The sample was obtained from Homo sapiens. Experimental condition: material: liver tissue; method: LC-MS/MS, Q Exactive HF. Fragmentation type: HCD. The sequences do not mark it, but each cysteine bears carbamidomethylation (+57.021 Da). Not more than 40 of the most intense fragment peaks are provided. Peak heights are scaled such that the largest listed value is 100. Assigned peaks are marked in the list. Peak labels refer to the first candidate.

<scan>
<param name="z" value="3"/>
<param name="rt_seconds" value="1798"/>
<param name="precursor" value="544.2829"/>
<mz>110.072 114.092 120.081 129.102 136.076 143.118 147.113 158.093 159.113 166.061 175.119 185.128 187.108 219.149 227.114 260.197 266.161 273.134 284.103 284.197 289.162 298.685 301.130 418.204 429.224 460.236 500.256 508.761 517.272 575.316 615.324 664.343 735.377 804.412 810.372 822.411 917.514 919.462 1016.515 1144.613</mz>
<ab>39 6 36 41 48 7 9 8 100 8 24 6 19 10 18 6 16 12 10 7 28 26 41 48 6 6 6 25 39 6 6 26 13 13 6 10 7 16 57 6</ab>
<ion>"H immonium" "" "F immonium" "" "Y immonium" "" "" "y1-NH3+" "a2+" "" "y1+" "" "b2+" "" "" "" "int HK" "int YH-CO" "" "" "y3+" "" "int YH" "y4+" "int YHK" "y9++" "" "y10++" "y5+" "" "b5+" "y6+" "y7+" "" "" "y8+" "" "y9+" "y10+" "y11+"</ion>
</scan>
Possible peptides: {"SVYHKPPSAFVEGGR": "high"}
Calculated mass: 1629.8263 Da | Precursor error: +0.3 ppm | Share of listed intensity explained: 77% | Bond coverage: 11 of 14 | Observed mass: 1629.827 Da | Stretches of unproven order: S1-V2, Y3-H4